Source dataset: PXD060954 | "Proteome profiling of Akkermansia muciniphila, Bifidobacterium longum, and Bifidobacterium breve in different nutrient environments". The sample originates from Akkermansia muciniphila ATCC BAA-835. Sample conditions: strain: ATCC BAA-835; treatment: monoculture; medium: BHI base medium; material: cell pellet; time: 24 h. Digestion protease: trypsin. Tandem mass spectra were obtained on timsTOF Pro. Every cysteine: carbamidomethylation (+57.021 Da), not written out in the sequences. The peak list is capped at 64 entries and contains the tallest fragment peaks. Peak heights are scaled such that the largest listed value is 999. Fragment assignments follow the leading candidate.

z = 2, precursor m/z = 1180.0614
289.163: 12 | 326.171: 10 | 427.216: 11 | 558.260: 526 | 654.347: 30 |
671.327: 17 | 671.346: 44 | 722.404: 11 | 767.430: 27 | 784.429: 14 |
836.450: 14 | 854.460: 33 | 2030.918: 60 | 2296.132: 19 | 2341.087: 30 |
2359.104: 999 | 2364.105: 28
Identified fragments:
mz,ion
289.163,y2
558.260,y5
671.346,y6
784.429,y7
2030.918,y19
654.347,b6
767.430,b7
854.460,b8
836.450,b8-H2O
2359.104,precursor
326.171,int. PLD
427.216,int. TPLD
First choice: LNTPLDLSADEGM[+15.9949]SDLIPGDNR
How sure: high
PTMs: oxidation on M13 | Monoisotopic mass: 2358.1009 Da | Precursor error: +3.1 ppm | Matched intensity: 94% | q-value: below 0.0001 | Source protein: Carboxyl transferase (Amuc_0201, B2UM96) | Position in protein: 261-282 | Residues the ladder does not order: L1-T3, P4-D6, A9-D15, P18-D20, N21-R22